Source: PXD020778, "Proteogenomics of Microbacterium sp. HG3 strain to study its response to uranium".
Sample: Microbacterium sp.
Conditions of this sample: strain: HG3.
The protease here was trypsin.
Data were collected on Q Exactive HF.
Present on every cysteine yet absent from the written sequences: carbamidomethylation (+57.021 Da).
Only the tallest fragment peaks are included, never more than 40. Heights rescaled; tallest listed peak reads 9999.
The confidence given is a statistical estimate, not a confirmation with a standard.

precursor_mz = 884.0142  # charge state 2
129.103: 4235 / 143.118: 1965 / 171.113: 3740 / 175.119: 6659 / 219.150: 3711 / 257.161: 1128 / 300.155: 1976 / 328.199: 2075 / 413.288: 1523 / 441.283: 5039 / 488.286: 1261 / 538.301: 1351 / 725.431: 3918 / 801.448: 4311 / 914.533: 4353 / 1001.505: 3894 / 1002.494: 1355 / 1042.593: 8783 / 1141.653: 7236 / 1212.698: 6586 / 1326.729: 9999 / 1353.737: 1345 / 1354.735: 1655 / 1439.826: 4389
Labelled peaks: y9 (1042.593); y10 (1141.653); y1 (175.119); y11 (1212.698); b5 (441.283); y13 (1439.826); y8 (914.533); y7 (801.448); b8 (725.431); internal AV (171.113); b4 (328.199); internal AV-CO (143.118); a5 (413.288); b6-NH3 (538.301); y4 (488.286); b3 (257.161)
Interpretation: KGAALNAVQIAEILAER
How sure: very high
Formula: C77H135N23O24; Monoisotopic mass: 1766.0050 Da; Mass error: +5.0 ppm; Share of listed intensity explained: 70%; Backbone bonds with an ion: 10 of 16; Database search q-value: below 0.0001; Order taken from the database: K1-A3, A11-I13, L14-E16